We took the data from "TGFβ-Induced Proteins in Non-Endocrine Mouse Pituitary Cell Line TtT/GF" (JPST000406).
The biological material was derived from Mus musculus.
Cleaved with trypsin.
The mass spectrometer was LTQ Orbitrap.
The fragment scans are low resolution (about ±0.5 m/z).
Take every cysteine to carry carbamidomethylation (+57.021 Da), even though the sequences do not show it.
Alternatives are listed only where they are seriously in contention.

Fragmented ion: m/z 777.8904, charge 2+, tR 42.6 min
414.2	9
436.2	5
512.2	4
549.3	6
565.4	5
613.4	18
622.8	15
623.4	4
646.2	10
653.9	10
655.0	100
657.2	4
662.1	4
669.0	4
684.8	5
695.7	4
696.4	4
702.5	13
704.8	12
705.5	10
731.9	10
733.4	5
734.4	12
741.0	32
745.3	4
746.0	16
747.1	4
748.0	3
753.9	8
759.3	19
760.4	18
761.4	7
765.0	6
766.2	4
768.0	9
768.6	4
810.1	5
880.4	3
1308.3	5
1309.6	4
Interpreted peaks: -
Peptide candidates: no reliable match